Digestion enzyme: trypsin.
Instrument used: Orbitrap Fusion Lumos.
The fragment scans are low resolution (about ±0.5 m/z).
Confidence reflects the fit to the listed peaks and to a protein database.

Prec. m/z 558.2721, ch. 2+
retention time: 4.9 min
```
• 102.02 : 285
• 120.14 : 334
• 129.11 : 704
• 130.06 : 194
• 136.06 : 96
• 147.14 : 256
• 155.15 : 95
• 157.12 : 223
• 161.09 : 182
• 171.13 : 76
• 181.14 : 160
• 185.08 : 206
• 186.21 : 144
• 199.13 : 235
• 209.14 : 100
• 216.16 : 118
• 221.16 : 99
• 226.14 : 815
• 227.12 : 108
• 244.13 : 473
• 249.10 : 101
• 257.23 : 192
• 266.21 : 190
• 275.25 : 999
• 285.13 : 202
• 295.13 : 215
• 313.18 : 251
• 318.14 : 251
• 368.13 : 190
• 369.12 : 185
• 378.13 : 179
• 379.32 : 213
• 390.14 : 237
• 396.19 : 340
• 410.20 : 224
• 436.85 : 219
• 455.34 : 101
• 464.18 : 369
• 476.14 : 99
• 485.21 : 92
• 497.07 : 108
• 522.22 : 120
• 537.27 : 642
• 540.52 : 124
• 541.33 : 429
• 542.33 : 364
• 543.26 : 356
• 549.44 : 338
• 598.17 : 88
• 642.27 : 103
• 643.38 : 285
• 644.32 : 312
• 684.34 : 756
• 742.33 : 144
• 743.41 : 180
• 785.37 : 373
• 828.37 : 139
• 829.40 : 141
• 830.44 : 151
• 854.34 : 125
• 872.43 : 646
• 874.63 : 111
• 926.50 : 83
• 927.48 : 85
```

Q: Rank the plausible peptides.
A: ENSTFFDKK (very strong)

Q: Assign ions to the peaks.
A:
mz,ion
147.14,y1
275.25,y2
390.14,y3
537.27,y4
684.34,y5
785.37,y6
872.43,y7
436.85,y7^2+
244.13,b2
129.11,y1-H2O
257.23,y2-H2O
226.14,b2-H2O
313.18,b3-H2O
102.02,a1
216.16,a2
549.44,p-H2O^2+
120.14,immonium F